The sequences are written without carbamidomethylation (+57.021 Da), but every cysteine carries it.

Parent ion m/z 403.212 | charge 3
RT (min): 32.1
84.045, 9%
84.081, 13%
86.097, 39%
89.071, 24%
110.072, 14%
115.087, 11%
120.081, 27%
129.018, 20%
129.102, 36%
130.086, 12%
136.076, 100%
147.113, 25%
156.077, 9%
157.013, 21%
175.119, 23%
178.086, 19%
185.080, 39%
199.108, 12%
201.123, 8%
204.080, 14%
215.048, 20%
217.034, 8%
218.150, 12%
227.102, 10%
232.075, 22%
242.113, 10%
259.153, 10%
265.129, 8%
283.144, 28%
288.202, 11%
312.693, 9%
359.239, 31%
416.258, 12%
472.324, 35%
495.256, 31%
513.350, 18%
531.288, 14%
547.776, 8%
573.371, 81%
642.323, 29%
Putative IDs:
1. LPEFTESEKK, low, 60%
2. something unlisted, low, 40%
Observed mass: 1206.614 Da
Explained peaks: Imm-E-H2O (84.045); Imm-K-NH3 (84.081); Imm-L/I (86.097); Imm-F (120.081); y1-H2O (129.102); y1-NH3 (130.086); y1 (147.113); y9²⁺ (547.776)

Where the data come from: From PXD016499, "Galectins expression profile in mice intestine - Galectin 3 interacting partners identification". Sample from Mus musculus. Experimental condition: strain: C57BL/6; material: jejunum enterocytes. Proteolysis: trypsin. Fragmented by HCD.